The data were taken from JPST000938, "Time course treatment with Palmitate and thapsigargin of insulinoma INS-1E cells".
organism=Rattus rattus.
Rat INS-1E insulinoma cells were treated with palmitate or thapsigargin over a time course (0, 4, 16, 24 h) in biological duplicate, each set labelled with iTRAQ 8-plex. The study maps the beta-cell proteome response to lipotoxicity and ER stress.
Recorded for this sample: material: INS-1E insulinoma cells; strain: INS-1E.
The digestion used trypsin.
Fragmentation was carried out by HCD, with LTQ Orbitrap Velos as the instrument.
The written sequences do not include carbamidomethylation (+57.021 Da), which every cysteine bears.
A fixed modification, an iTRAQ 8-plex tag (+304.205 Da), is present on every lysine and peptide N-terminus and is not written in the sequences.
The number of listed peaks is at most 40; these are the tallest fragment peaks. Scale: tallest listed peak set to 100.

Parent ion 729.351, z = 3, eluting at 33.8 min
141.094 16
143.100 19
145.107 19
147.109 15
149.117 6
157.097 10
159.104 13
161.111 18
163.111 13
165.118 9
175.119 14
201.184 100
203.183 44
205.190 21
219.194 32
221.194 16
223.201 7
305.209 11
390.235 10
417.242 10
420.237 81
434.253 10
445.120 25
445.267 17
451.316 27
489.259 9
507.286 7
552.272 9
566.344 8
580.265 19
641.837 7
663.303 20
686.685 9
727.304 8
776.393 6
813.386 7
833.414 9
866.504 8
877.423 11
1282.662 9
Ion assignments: 305.209 tag ion; 390.235 y4++; 420.237 b1+; 451.316 y1+; 507.286 y6++; 552.272 a2+; 566.344 y2+; 580.265 b2+; 663.303 b3-CH4SO+; 727.304 b3+; 776.393 b4-CH4SO+; 833.414 b5-CH4SO+; 866.504 y5+; 1282.662 y9-CH4SO+
First choice: DCM[Oxidation]LGM[Oxidation]EFSGRDK
Estimated confidence: 0.99
Modifications: oxidation on M3 and oxidation on M6; Formula: C76[13C]14H148N24[15N]2O30S3; Intensity explained: 33%; Precursor neutral mass: 2185.031 Da; Order not fixed by the main ion series: L4-E7, G10-R11